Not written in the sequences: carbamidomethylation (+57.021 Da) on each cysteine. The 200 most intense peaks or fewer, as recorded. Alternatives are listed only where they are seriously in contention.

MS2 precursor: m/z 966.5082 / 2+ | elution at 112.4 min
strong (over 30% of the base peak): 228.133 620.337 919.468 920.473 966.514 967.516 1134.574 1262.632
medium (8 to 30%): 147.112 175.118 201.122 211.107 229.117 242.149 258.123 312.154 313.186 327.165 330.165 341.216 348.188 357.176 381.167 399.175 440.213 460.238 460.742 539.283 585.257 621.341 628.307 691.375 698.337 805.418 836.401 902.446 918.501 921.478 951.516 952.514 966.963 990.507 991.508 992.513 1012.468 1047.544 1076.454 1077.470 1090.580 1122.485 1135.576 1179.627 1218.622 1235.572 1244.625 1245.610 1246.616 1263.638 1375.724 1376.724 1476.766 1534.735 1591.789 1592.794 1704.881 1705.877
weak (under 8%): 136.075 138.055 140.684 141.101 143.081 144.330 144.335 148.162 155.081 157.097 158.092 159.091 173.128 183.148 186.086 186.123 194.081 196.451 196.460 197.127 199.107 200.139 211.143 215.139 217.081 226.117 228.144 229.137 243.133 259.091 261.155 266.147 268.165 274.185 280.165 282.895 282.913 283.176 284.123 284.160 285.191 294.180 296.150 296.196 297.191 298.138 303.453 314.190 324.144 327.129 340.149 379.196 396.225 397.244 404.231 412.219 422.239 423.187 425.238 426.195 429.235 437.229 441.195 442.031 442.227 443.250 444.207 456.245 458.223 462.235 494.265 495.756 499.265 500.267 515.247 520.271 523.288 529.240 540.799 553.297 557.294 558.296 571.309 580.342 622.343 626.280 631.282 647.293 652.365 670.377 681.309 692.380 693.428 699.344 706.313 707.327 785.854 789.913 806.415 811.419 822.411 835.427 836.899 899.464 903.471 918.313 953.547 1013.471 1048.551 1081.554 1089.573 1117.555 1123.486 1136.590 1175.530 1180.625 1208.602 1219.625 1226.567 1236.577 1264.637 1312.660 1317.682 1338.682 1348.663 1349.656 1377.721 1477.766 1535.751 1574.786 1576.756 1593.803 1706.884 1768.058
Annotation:
- 228.133: b2
- 620.337: y5
- 1134.574: y10
- 1262.632: y11
- 1263.638: y11 isotope
- 1135.576: y10 isotope
- 1245.610: y11-NH3
- 621.341: y5 isotope
- 691.375: y6
- 211.107: b2-NH3
- 918.501: y8
- 1591.789: y14
- 805.418: y7
- 330.165: int(LDT)
- 341.216: b3
- 357.176: int(QLD)
- 1047.544: y9
- 539.283: b5-H2O
- 1246.616: y11-NH3 isotope
- 1476.766: y13
- 312.154: int(LDT-H2O)
- 1705.877: y15 isotope
- 147.112: y1
- 1592.794: y14 isotope
- 327.165: int(PTQ)
- 1375.724: y12
- 1376.724: y12 isotope
- 1704.881: y15
- 1244.625: y11-H2O
- 294.180: y2
- 422.239: y3
- 200.139: a2
- 1264.637: y11 2nd isotope
- 1048.551: y9 isotope
- 458.223: int(QLDT)
- 806.415: y7 isotope
- 229.137: b2 isotope
- 1593.803: y14 2nd isotope
- 456.245: b4
- 557.294: b5
- 622.343: y5 2nd isotope
- 443.250: int(LDTI)
- 1477.766: y13 isotope
- 1706.884: y15 2nd isotope
- 670.377: b6
- 1312.660: b12
- 1117.555: y10-NH3
- 692.380: y6 isotope
- 404.231: y3-H2O
- 652.365: b6-H2O
- 523.288: y4
- 558.296: b5 isotope
- 396.225: int(LNAP)
- 444.207: int(SELN)
- 1377.721: y12 2nd isotope
Best hit: VQLDTIQSELNAPTQFK [0.99]
Precursor error: +1.0 ppm
Matched intensity: 38%
Bond coverage: 15 of 16
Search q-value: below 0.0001
Protein's organism: Sparus aurata
Neutral mass: 1931.002 Da

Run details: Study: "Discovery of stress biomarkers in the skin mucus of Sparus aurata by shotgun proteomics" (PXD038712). Source species: Sparus aurata. Conditions of this sample: material: skin mucus; treatment: repeated net-handling. enzyme=trypsin. Mass spectrometer: Q Exactive.